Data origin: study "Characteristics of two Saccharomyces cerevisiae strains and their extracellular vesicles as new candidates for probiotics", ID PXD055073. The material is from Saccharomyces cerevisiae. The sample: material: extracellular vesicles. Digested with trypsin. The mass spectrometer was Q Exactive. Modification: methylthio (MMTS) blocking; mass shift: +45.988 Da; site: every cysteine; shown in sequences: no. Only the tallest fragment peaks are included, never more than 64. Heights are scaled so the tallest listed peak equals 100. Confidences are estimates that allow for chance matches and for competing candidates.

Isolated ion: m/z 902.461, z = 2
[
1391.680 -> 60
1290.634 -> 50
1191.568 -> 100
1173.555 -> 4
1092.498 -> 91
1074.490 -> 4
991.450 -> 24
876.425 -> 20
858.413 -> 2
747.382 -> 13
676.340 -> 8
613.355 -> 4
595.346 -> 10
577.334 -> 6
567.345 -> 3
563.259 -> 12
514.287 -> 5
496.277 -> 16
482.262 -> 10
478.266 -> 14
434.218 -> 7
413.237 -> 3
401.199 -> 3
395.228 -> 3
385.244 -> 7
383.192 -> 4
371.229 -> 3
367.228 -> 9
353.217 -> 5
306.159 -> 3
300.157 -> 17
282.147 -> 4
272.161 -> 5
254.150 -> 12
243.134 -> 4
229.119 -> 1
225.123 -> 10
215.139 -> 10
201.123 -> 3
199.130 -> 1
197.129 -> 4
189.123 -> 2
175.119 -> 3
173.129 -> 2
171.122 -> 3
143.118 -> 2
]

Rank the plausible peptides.
ELGLTVVTDEAIEQMR (prob. 0.99)

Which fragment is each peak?
173.129 TV-CO internal; 175.119 y(1); 201.123 TV internal; 215.139 a(2); 225.123 b(2)-H2O; 243.134 b(2); 272.161 a(3); 282.147 b(3)-H2O; 300.157 b(3); 306.159 y(2); 371.229 GLTV internal; 385.244 a(4); 395.228 b(4)-H2O; 413.237 b(4); 434.218 y(3); 496.277 b(5)-H2O; 514.287 b(5); 563.259 y(4); 595.346 b(6)-H2O; 613.355 b(6); 676.340 y(5); 747.382 y(6); 858.413 y(7)-H2O; 876.425 y(7); 991.450 y(8); 1074.490 y(9)-H2O; 1092.498 y(9); 1173.555 y(10)-H2O; 1191.568 y(10); 1290.634 y(11); 1391.680 y(12)